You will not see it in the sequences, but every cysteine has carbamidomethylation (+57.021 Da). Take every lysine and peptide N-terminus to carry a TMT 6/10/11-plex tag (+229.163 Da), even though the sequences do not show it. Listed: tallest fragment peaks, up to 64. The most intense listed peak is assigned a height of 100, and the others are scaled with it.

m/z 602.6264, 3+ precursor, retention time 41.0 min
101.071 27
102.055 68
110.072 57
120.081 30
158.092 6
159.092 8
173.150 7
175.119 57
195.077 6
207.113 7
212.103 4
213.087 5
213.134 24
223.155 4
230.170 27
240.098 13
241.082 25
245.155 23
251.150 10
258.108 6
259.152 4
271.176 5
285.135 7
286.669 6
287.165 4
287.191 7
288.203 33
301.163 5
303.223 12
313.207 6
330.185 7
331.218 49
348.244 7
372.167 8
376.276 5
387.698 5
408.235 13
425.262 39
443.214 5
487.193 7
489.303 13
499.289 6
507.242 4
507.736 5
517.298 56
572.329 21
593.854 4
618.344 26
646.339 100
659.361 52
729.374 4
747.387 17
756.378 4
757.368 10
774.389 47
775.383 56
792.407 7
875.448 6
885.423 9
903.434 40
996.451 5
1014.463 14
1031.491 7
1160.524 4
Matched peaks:
646.339	b3
102.055	immonium E
110.072	immonium H
175.119	y1
517.298	b2
775.383	b4
659.361	y5
331.218	b1
774.389	y6
903.434	b5
425.262	y3
288.203	y2
120.081	immonium F
101.071	immonium Q
230.170	whole tag
618.344	a3
213.134	y3 2+
572.329	y4
747.387	a4
1014.463	b6-H2O
489.303	a2
240.098	internal EQ-H2O
408.235	y3-NH3
303.223	a1
251.150	internal HL
757.368	b4-H2O
885.423	b5-H2O
159.092	immonium W
372.167	internal SFH
1031.491	y8
487.193	internal DSFH
285.135	internal FH
330.185	y5 2+
286.669	y4 2+
499.289	b2-H2O
158.092	y1-NH3
875.448	a5
258.108	internal EQ
507.736	y8-NH3 2+
443.214	y7-H2O 2+
271.176	y2-NH3
387.698	y6 2+
223.155	internal HL-CO
756.378	y6-H2O
1160.524	y9
507.242	y8-H2O 2+
Leading candidate: TWEEQEDSFHLR
Confidence in the match: high, 99%
Also possible: none found
Chemical formula: C77[13C]4H117N20[15N]O26
Precursor error: -0.5 ppm
Intensity explained: 88%
Measured neutral mass: 1804.857 Da
Order taken from the database: none

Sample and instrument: Source species: Rattus norvegicus. Digested with trypsin. Fragmentation was carried out by HCD, with Q Exactive as the instrument.